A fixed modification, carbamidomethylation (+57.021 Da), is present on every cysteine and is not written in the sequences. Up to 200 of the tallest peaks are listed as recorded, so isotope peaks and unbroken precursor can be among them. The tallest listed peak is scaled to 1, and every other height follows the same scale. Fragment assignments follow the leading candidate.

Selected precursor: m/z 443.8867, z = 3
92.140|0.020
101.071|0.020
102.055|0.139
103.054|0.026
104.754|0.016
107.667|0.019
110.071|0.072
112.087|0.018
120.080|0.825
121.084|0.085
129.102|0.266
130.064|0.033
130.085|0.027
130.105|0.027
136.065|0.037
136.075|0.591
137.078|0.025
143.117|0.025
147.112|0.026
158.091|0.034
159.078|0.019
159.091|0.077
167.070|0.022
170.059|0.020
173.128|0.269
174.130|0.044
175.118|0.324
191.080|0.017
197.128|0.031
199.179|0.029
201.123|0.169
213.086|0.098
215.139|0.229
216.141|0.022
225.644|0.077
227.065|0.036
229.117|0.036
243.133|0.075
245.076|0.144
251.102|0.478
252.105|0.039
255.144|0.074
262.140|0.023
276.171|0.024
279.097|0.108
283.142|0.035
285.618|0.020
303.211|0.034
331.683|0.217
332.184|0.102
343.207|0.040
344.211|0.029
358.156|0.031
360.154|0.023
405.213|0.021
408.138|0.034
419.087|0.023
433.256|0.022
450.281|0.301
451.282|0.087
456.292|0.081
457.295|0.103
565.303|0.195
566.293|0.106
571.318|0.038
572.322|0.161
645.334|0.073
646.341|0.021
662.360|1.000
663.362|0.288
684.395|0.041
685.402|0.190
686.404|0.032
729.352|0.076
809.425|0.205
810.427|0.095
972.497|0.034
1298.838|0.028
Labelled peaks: 175.118 is y1 +R, 303.211 is y2 +K, 450.281 is y3 +F, 225.644 is y3++, 565.303 is y4 +D, 662.360 is y5 +P, 331.683 is y5++, 809.425 is y6 +F, 405.213 is y6++, 972.497 is y7 +Y, 243.133 is b2 +LE, 358.156 is b3 +D, 158.091 is y1-NH3, 433.256 is y3-NH3, 645.334 is y5-NH3, 215.139 is a2, 213.086 is int(PD), 227.065 is int(ED-H2O), 245.076 is int(ED), 251.102 is int(DY-CO), 276.171 is int(FK), 279.097 is int(DY), 360.154 is int(FPD), 408.138 is int(EDY), 102.055 is imm. E, 112.087 is imm. R-NH3, 120.080 is imm. F, 136.075 is imm. Y, 121.084 is imm. F M+1, 137.078 is imm. Y M+1, 216.141 is a2 M+1, 252.105 is int(DY-CO) M+1, 332.184 is y5++ M+1, 451.282 is y3 M+1, 646.341 is y5-NH3 M+1, 663.362 is y5 M+1, 810.427 is y6 M+1
Candidates, best first:
#1 LEDYFPDFKR, probability 0.99
Calculated mass: 1328.6401 Da
Error: -1.4 ppm
Bond coverage: 8 of 9
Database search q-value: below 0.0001
Taxon: Mytilus edulis
Measured neutral mass: 1328.638 Da

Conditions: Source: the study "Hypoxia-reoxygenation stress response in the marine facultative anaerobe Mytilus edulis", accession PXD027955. The sample is from Mytilus edulis. Experimental condition: material: digestive gland mitochondria; extract: phosphoprotein enrichment; treatment: normoxic control. The peptides come from proteins digested with trypsin. The mass spectrometer was Q Exactive.